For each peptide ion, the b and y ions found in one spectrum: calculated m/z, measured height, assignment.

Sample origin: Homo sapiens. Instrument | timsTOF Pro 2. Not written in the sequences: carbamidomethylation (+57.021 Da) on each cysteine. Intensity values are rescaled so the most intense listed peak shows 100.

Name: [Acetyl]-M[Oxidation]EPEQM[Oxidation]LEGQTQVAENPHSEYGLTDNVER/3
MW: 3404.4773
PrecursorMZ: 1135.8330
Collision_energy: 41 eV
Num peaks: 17
319.096 89 b_2
517.273 80 y_4
758.855 74 y_13++
815.876 60 y_14++
820.285 64 b_6
880.398 100 y_15++
915.916 55 y_16++
933.369 51 b_7
965.451 93 y_17++
1062.412 41 b_8
1080.004 56 y_19++
1170.491 70 b_20++
1172.544 50 y_21++
1293.607 82 y_23++
1367.125 36 y_24++
1431.154 58 y_25++
1575.667 15 b_13

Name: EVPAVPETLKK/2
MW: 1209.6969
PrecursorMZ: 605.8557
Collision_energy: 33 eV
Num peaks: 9
388.292 18 y_3
397.208 14 b_4
489.340 21 y_4
496.277 9 b_5
618.382 16 y_5
715.435 100 y_6
814.503 38 y_7
885.540 32 y_8
982.593 22 y_9

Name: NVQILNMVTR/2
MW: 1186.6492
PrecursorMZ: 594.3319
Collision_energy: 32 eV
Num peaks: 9
342.177 59 b_3
375.235 25 y_3
455.261 37 b_4
506.276 40 y_4
620.318 36 y_5
733.403 100 y_6
846.487 25 y_7
974.545 62 y_8
1073.614 34 y_9

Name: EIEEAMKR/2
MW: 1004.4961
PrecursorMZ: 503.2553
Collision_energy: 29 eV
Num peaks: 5
434.254 100 y_3
572.256 66 b_5
634.334 92 y_5
763.377 72 y_6
831.392 59 b_7

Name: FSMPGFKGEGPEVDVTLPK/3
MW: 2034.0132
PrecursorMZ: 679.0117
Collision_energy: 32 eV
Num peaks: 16
357.250 45 y_3
491.229 65 b_9++
499.282 36 y_9++
557.366 41 y_5
672.393 24 y_6
684.872 68 y_13++
771.461 45 y_7
786.917 47 y_15++
835.443 100 y_16++
900.964 95 y_17++
944.480 56 y_18++
944.961 67 b_18++
997.556 33 y_9
1054.578 23 y_10
1183.620 22 y_11
1240.642 18 y_12

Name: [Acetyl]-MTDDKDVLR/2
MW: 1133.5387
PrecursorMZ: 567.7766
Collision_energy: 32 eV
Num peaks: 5
502.298 100 y_4
630.393 97 y_5
745.420 76 y_6
748.282 45 b_6
860.447 65 y_7

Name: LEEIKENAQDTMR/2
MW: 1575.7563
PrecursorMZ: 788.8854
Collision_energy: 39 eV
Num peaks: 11
372.177 100 b_3
407.207 91 y_3
485.261 72 b_4
522.234 88 y_4
721.330 100 y_6
742.398 77 b_6
835.373 55 y_7
927.478 44 b_8
964.415 94 y_8
1092.510 54 y_9
1170.564 38 b_10

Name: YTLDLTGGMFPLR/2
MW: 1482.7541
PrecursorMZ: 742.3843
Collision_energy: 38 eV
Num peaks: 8
385.256 100 y_3
493.229 73 b_4
764.383 51 b_7
777.408 52 y_7
878.455 86 y_8
991.539 30 y_9
1106.566 38 y_10
1219.650 59 y_11

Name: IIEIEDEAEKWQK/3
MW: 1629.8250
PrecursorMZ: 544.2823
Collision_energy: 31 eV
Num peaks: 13
227.175 26 b_2
461.251 36 y_3
581.772 59 y_9++
589.346 32 y_4
638.314 41 y_10++
702.836 100 y_11++
713.372 20 b_6
718.388 20 y_5
759.378 49 y_12++
789.425 23 y_6
918.468 45 y_7
1033.495 27 y_8
1162.537 24 y_9

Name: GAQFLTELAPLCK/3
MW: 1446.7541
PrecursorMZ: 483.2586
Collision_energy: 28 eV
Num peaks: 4
522.792 100 y_9++
830.444 85 y_7
931.488 96 b_9
1044.576 54 y_9

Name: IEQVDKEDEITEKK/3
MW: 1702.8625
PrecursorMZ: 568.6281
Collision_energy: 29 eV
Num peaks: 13
243.134 41 b_2
309.695 73 y_5++
505.298 88 y_4
543.751 56 b_9++
618.382 38 y_5
667.346 100 y_11++
713.383 89 b_6
731.375 74 y_12++
747.425 58 y_6
795.896 96 y_13++
957.452 39 b_8
991.494 24 y_8
1086.495 11 b_9

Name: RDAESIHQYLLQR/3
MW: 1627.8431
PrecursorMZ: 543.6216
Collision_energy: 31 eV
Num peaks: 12
416.262 49 y_3
469.228 98 b_8++
479.267 90 y_7++
529.346 61 y_4
550.760 57 b_9++
559.247 86 b_5
672.331 54 b_6
692.409 88 y_5
727.873 100 b_12++
809.390 45 b_7
820.468 57 y_6
957.526 61 y_7

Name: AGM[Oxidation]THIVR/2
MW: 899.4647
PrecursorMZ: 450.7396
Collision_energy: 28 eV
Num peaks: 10
274.187 49 y_2
276.101 46 b_3
387.271 87 y_3
514.208 75 b_5
524.330 100 y_4
625.378 77 y_5
627.292 79 b_6
726.360 41 b_7
772.413 99 y_6
829.435 69 y_7